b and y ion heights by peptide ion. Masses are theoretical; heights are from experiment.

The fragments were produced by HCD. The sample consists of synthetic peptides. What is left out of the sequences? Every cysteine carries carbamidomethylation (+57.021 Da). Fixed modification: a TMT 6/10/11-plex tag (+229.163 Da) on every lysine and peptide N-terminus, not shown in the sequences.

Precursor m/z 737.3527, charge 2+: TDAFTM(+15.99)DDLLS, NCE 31
219.134 : 19 y2
446.245 : 11 b2
517.282 : 24 b3
664.350 : 100 b4
765.398 : 43 b5
912.433 : 7 b6
1027.460 : 7 b7
1142.487 : 84 b8
1143.487 : 33 y10
1255.571 : 42 b9

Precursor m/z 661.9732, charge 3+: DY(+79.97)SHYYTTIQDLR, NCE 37
175.119 : 19 y1
288.203 : 89 y2
345.197 : 7 b1
403.230 : 4 y3
406.663 : 100 b4++
488.194 : 27 b5++
531.289 : 7 y4
569.726 : 11 b6++
588.227 : 6 b2
620.250 : 2 b7++
644.373 : 7 y5
670.773 : 1 b8++
675.259 : 15 b3
745.420 : 15 y6
812.318 : 22 b4
846.468 : 28 y7
848.858 : 1 b11++
975.381 : 3 b5
1009.531 : 23 y8
1172.595 : 9 y9

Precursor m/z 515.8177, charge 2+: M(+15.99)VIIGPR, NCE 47
175.119 : 100 y1
272.172 : 19 y2
329.193 : 26 y3
377.206 : 20 b1
442.277 : 20 y4
476.274 : 18 b2
555.361 : 13 y5
589.358 : 9 b3
654.430 : 25 y6

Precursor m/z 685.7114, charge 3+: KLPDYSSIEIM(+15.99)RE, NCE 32
148.060 : 2 y1
294.218 : 14 b1++
304.162 : 2 y2
350.760 : 23 b2++
399.286 : 2 b3++
456.800 : 100 b4++
538.331 : 6 b5++
564.281 : 3 y4
581.847 : 8 b6++
587.428 : 5 b1
625.363 : 14 b7++
681.905 : 10 b8++
693.324 : 2 y5
700.512 : 2 b2
746.427 : 25 b9++
802.969 : 5 b10++
980.472 : 1 y8
1143.535 : 4 y9

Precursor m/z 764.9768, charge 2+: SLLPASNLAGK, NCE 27
317.202 : 10 b1
376.276 : 5 y1
430.286 : 31 b2
433.297 : 13 y2
493.795 : 5 y8++
504.334 : 10 y3
543.370 : 100 b3
550.337 : 3 y9++
617.418 : 5 y4
711.460 : 5 b5
731.461 : 5 y5
798.492 : 3 b6
818.493 : 8 y6
889.530 : 3 y7
912.535 : 4 b7
986.583 : 97 y8
1025.619 : 5 b8
1096.656 : 5 b9
1099.667 : 10 y9
1153.678 : 2 b10
1212.751 : 5 y10

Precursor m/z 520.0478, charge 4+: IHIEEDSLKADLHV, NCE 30
240.660 : 20 b2++
255.145 : 29 y2
297.202 : 14 b3++
343.254 : 14 b1
361.724 : 40 b4++
368.229 : 26 y3
426.245 : 20 b5++
456.279 : 6 y6++
480.313 : 97 b2
483.256 : 3 y4
483.758 : 23 b6++
508.633 : 26 b9+++
512.821 : 6 y7++
527.274 : 17 b7++
532.312 : 9 b10+++
533.293 : 6 y12+++
554.293 : 6 y5
556.337 : 11 y8++
570.654 : 100 b11+++
593.397 : 11 b3
608.349 : 26 b12+++
613.851 : 17 y9++
654.035 : 6 b13+++
678.372 : 40 y10++
722.440 : 3 b4
742.893 : 46 y11++
799.435 : 6 y12++
855.477 : 11 b11++
912.019 : 3 b12++

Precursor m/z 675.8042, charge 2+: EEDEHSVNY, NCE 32
182.081 : 2 y1
296.124 : 12 y2
359.213 : 3 b1
395.193 : 2 y3
435.196 : 74 b5++
478.712 : 100 b6++
488.255 : 3 b2
528.246 : 13 b7++
585.267 : 36 b8++
603.282 : 52 b3
619.283 : 2 y5
732.325 : 78 b4
748.326 : 1 y6
869.384 : 21 b5
956.416 : 12 b6
1055.484 : 3 b7

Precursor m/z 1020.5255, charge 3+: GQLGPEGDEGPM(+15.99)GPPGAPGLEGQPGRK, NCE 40
287.192 : 23 b1
343.729 : 12 y4++
376.276 : 26 y1
407.758 : 1 y5++
415.250 : 83 b2
436.269 : 18 y6++
500.790 : 2 y7++
528.334 : 66 b3
532.377 : 2 y2
585.356 : 80 b4
585.843 : 1 y9++
589.398 : 2 y3
634.370 : 48 y10++
669.888 : 8 y11++
682.409 : 5 b5
686.451 : 35 y4
698.399 : 5 y12++
746.925 : 21 y13++
795.452 : 27 y14++
811.451 : 44 b6
814.510 : 3 y5
823.962 : 10 y15++
868.473 : 17 b7
871.531 : 40 y6
983.500 : 82 b8
1000.574 : 12 y7
1112.542 : 41 b9
1169.564 : 68 b10
1266.616 : 6 b11
1267.732 : 100 y10
1338.769 : 10 y11
1395.791 : 14 y12
1413.652 : 2 b12
1470.673 : 3 b13
1492.843 : 36 y13
1589.896 : 12 y14
1646.918 : 7 y15

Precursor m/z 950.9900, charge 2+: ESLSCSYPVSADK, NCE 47
359.213 : 100 b1
376.276 : 83 y1
446.245 : 92 b2
491.303 : 11 y2
559.329 : 32 b3
562.340 : 6 y3
646.361 : 27 b4
649.372 : 12 y4
748.440 : 2 y5
806.392 : 15 b5
845.493 : 7 y6
893.424 : 11 b6
1056.487 : 2 b7

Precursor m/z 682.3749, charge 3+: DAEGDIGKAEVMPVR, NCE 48
175.119 : 94 y1
186.124 : 4 y3++
274.187 : 4 y2
345.197 : 74 b1
371.240 : 24 y3
416.234 : 28 b2
502.281 : 11 y4
545.277 : 26 b3
601.349 : 14 y5
602.298 : 16 b4
622.848 : 17 b8++
658.367 : 8 b9++
717.325 : 100 b5
722.888 : 6 b10++
730.392 : 3 y6
801.429 : 7 y7
830.409 : 8 b6
887.431 : 13 b7

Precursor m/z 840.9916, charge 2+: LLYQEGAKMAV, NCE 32
343.254 : 100 b1
456.338 : 93 b2
619.402 : 42 b3
677.422 : 24 y4
681.413 : 66 b8++
746.934 : 68 b9++
748.459 : 24 y5
782.452 : 69 b10++
805.480 : 49 y6
876.503 : 33 b5
933.524 : 10 b6
934.523 : 35 y7
1004.561 : 15 b7
1062.582 : 35 y8
1225.645 : 43 y9
1338.729 : 35 y10

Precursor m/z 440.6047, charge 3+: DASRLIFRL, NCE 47
132.102 : 8 y1
288.203 : 10 y2
330.187 : 87 b4++
345.197 : 100 b1
386.729 : 16 b5++
416.234 : 56 b2
435.271 : 88 y3
443.271 : 8 b6++
488.309 : 7 y8++
503.266 : 35 b3
516.806 : 5 b7++
548.355 : 74 y4
661.440 : 16 y5